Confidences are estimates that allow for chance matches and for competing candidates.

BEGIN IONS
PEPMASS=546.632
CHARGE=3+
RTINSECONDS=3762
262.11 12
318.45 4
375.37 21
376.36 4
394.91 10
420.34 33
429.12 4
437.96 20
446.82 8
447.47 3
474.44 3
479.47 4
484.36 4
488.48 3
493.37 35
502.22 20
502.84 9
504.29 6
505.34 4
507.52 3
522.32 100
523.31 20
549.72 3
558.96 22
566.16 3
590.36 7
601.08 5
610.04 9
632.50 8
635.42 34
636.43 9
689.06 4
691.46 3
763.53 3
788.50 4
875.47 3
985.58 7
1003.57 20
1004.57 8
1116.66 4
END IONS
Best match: (itraq8)-DLGTD(-h2o)SQIFISR
P(correct): 0.70
Next best: (itraq8)-DLGTDS(-h2o)QIFISR 0.10; (itraq8)-DLGT(-h2o)DSQIFISR 0.10
Neutral mass: 1636.874 Da
Labelled peaks (top candidate):
- y4, 522.32
- b7-H2O²⁺, 493.37
- y5, 635.42
- b1, 420.34
- b8²⁺, 558.96
- y3, 375.37
- b7, 1003.57
- b7²⁺, 502.22
- y4 isotope, 523.31
- y2, 262.11
- b5²⁺, 394.91
- y5 isotope, 636.43
- y11²⁺, 610.04
- b9²⁺, 632.50
- b7 isotope, 1004.57
- b3, 590.36
- b7-H2O, 985.58
- y4-H2O, 504.29
- b5, 788.50
- b10²⁺, 689.06
- b8, 1116.66
- y5²⁺, 318.45
- y3 isotope, 376.36
- y8²⁺, 474.44
- y6, 763.53
- b4, 691.46
- b6, 875.47

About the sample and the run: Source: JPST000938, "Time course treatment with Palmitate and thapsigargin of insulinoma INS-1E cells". The material is from Rattus rattus. Sample conditions: material: INS-1E insulinoma cells; strain: INS-1E. Protease for the digest: trypsin. Data were collected with CID fragmentation on LTQ Orbitrap Velos. The fragment scans are low resolution (about ±0.5 m/z).